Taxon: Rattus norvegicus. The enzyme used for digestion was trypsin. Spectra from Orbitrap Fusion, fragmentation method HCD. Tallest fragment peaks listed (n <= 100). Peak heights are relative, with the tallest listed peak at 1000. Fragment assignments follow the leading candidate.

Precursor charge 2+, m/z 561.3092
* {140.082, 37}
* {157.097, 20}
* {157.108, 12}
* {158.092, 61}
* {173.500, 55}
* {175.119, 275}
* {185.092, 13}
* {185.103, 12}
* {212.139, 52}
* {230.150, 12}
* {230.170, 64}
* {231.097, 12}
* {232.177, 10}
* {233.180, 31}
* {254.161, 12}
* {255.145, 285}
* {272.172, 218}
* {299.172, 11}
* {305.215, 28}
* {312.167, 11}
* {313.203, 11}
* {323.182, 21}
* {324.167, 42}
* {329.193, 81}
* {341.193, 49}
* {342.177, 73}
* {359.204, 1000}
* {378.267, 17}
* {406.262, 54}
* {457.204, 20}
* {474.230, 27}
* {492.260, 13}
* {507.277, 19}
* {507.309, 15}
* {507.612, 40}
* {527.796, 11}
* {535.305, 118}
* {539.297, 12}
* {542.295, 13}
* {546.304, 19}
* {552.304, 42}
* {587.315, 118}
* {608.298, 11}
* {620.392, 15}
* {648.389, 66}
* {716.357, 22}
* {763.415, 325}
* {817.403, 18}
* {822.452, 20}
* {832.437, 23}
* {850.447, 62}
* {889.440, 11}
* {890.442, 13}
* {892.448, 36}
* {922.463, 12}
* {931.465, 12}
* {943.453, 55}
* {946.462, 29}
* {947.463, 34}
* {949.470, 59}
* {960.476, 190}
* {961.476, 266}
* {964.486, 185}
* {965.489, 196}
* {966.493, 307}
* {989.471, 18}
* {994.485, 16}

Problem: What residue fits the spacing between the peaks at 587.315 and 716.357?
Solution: The peaks are 129.042 apart, matching glutamate (E) with residue mass 129.043.

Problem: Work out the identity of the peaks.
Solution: [(175.119, "y1"), (272.172, "y2"), (359.204, "y3"), (474.230, "y4"), (587.315, "y5"), (716.357, "y6"), (406.262, "b1"), (535.305, "b2"), (648.389, "b3"), (763.415, "b4"), (850.447, "b5"), (157.108, "y1-H2O"), (158.092, "y1-NH3"), (254.161, "y2-H2O"), (255.145, "y2-NH3"), (341.193, "y3-H2O"), (342.177, "y3-NH3"), (457.204, "y4-NH3"), (832.437, "b5-H2O"), (378.267, "a1"), (507.309, "a2"), (620.392, "a3"), (822.452, "a5"), (552.304, "prec-H2O²⁺"), (157.097, "internal-SP-CO"), (185.092, "internal-SP"), (305.215, "whole tag")]

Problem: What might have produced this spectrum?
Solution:
1. [TMTpro]-TELDSPR: secure, 99%

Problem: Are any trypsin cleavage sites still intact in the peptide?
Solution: No missed cleavages.

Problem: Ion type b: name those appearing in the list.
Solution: b1, b2, b3, b4 and b5.